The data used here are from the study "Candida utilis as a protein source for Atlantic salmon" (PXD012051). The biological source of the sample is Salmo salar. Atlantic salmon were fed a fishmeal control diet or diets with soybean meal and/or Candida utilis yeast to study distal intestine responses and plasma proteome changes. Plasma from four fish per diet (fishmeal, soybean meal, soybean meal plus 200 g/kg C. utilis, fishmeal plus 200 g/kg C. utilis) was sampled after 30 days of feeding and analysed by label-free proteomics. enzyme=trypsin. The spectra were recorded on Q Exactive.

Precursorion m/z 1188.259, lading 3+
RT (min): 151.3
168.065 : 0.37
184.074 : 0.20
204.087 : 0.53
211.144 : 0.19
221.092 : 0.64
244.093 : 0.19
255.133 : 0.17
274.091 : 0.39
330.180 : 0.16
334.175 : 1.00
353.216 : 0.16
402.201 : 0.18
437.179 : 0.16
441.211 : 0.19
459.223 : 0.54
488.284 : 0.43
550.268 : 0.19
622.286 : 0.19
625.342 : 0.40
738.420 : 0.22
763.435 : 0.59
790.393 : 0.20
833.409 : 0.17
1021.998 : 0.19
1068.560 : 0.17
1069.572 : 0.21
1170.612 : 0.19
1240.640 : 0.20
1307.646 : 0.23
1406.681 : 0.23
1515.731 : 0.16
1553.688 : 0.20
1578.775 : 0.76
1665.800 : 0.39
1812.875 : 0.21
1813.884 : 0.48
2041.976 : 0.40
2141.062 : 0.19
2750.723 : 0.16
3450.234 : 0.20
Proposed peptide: YGILSFASEVNEIVDIFSPSSHSDMVLHNLNK
Estimated confidence: highly likely
Chemical formula: C159H244N40O51S
Matched intensity: 42%
Backbone bonds with an ion: 10 of 31
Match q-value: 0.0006
Observed mass: 3561.755 Da
Order taken from the database: Y1-G2, L4-I16, P19-S21, S23-V26, N29-K32
Explained peaks:
168.065 : 0.37 "none"
184.074 : 0.20 "none"
204.087 : 0.53 "none"
211.144 : 0.19 "none"
221.092 : 0.64 "b2"
244.093 : 0.19 "int NE"
255.133 : 0.17 "none"
274.091 : 0.39 "none"
330.180 : 0.16 "none"
334.175 : 1.00 "b3"
353.216 : 0.16 "none"
402.201 : 0.18 "none"
437.179 : 0.16 "none"
441.211 : 0.19 "none"
459.223 : 0.54 "none"
488.284 : 0.43 "y4"
550.268 : 0.19 "none"
622.286 : 0.19 "none"
625.342 : 0.40 "y5"
738.420 : 0.22 "y6"
763.435 : 0.59 "none"
790.393 : 0.20 "none"
833.409 : 0.17 "y15++"
1021.998 : 0.19 "none"
1068.560 : 0.17 "none"
1069.572 : 0.21 "none"
1170.612 : 0.19 "y10"
1240.640 : 0.20 "none"
1307.646 : 0.23 "y11"
1406.681 : 0.23 "b13-NH3"
1515.731 : 0.16 "none"
1553.688 : 0.20 "none"
1578.775 : 0.76 "y14"
1665.800 : 0.39 "y15"
1812.875 : 0.21 "y16"
1813.884 : 0.48 "none"
2041.976 : 0.40 "none"
2141.062 : 0.19 "none"
2750.723 : 0.16 "none"
3450.234 : 0.20 "none"